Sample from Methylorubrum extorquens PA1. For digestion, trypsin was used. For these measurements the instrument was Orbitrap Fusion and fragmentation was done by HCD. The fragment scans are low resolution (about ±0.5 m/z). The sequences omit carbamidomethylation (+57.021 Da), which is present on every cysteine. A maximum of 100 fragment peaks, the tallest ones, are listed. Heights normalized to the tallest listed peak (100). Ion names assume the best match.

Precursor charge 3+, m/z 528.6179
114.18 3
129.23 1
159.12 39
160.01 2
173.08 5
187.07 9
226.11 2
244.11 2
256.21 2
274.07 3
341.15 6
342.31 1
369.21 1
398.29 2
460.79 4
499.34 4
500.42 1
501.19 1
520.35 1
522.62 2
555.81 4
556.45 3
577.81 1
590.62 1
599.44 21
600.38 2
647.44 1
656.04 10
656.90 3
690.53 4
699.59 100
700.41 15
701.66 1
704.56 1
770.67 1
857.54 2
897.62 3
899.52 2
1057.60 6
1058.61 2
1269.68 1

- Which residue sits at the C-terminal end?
  Lysine, i.e. K.

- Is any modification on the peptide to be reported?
  Nope.

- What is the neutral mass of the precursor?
  The calculation (m/z − 1.00728) × 3 returns 1582.832 Da.

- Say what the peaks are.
  341.15 → y3
398.29 → y4
499.34 → y5
897.62 → y9
555.81 → y11^2+
599.44 → y12^2+
656.04 → y13^2+
187.07 → b2
274.07 → b3
690.53 → y14-H2O^2+
256.21 → b3-H2O
159.12 → a2
699.59 → y14^2+ or y7
522.62 → precursor-H2O^3+
500.42 → y5 M+1

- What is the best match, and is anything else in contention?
  SVSLSGRPTAETGPPK
Confidence in the match: near certain, 99%

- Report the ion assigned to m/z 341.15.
  The ion observed at m/z 341.15 is y3. It represents the last 3 residues (PPK), charge 1+.

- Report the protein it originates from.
  MucR family transcriptional regulator (BK022_13620, A0A1S1P548), residues 48 to 63.